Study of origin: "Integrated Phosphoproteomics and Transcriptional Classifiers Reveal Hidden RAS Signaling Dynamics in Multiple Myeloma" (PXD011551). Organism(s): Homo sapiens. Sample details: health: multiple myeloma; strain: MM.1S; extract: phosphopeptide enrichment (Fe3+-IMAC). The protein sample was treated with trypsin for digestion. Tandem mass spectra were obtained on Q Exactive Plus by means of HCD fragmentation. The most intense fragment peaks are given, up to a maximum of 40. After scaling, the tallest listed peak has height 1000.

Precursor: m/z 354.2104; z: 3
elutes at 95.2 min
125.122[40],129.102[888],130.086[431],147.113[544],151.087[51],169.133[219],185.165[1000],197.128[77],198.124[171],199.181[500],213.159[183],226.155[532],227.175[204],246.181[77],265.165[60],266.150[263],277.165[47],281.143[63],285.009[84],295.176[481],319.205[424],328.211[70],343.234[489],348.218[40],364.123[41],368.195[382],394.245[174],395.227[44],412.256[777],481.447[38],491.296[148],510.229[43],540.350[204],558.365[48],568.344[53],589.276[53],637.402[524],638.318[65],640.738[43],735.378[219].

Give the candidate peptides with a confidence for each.
ILVPKS[Phospho]PVK - confident, 99%

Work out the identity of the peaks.
- 147.11: y1
- 246.18: y2
- 343.23: y3
- 510.23: y4
- 638.32: y5
- 735.38: y6
- 368.20: y6 2+
- 227.18: b2
- 129.10: y1-H2O
- 130.09: y1-NH3
- 412.26: y4-H3PO4
- 540.35: y5-H3PO4
- 637.40: y6-H3PO4
- 319.21: y6-H3PO4 2+
- 199.18: a2
- 169.13: internal-VP-CO
- 185.17: internal-LV-CO
- 197.13: internal-VP
- 213.16: internal-LV
- 226.16: internal-PK
- 364.12: internal-S[Phospho]PV
- 589.28: internal-PKS[Phospho]PV

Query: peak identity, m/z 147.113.
m/z 147.113 is labelled y1, which refers to the last residue (K), charge 1+.

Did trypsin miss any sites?
1, on the C-terminal side of K5.

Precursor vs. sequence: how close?
m/z calculated: 354.2104. Resulting error: 0.0 ppm.